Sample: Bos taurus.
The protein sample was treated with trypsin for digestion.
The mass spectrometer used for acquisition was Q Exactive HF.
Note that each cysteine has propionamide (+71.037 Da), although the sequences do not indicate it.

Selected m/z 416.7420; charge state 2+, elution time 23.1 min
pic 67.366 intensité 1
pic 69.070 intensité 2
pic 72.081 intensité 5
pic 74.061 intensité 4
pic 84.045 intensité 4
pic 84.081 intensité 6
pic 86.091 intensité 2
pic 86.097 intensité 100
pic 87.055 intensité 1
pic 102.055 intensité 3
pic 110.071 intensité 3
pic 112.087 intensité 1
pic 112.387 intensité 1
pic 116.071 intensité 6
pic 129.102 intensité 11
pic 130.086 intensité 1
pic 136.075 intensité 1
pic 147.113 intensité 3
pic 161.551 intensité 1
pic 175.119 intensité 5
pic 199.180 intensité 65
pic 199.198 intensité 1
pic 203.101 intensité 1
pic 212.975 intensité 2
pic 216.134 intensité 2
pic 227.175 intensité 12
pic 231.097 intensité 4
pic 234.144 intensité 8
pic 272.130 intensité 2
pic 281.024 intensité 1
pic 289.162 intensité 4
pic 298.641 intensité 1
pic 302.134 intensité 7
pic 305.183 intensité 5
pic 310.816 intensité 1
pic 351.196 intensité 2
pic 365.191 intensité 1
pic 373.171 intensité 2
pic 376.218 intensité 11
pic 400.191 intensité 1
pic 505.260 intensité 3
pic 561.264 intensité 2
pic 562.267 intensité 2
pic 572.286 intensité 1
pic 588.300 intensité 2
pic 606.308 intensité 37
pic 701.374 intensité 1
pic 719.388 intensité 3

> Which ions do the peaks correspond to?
[(147.113, "y1"), (234.144, "y2"), (305.183, "y3"), (376.218, "y4"), (505.260, "y5"), (606.308, "y6"), (719.388, "y7"), (227.175, "b2"), (129.102, "y1-H2O"), (130.086, "y1-NH3"), (216.134, "y2-H2O"), (588.300, "y6-H2O"), (351.196, "y7-H2O++"), (199.180, "a2"), (203.101, "int. TE-CO"), (231.097, "int. TE"), (302.134, "int. TEA"), (373.171, "int. TEAA"), (74.061, "T immonium"), (84.045, "E-H2O immonium"), (84.081, "K-NH3 immonium"), (86.097, "L/I immonium"), (102.055, "E immonium")]

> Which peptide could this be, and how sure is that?
LITEAASK [99%]

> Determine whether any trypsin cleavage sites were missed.
Count: 0.

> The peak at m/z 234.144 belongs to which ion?
The ion y2 gives the peak at m/z 234.144; it corresponds to the last 2 residues (SK), charge 1+.

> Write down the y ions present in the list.
y1, y2, y3, y4, y5, y6 and y7.

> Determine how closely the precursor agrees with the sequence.
Theoretical m/z = 416.7424, thus error = -0.9 ppm.